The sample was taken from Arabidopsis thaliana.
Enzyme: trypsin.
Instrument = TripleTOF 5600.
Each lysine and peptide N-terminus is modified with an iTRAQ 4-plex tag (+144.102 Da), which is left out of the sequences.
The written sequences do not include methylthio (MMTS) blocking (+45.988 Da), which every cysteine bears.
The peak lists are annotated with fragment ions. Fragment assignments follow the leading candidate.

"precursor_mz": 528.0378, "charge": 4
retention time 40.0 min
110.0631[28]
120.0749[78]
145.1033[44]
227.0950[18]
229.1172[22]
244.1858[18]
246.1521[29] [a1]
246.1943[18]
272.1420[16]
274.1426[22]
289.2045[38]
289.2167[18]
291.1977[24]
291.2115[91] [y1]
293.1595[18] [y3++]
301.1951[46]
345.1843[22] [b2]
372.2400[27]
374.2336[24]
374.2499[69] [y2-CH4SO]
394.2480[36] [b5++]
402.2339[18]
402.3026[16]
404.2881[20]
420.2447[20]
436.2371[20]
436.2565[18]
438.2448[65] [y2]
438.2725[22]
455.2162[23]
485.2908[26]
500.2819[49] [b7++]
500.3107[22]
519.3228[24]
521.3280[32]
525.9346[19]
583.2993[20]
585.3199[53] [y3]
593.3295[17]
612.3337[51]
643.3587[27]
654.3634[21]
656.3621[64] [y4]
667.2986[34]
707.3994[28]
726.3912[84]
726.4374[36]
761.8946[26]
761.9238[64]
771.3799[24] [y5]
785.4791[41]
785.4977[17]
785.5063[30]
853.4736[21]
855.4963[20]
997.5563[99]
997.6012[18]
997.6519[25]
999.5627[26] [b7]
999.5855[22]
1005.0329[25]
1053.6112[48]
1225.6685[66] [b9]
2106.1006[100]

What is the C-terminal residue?
K, lysine.

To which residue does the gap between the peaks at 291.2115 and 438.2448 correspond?
That is a gap of 147.0333, so it matches methionine (M) with oxidation (residue mass 147.0354).

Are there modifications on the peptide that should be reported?
Yes. Reportable: oxidation on M14.

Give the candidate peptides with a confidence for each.
EAGIKPDPEIDAFM(ox)K
Assignment confidence: 0.99

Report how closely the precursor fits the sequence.
Calc. m/z 528.0370, error +1.5 ppm.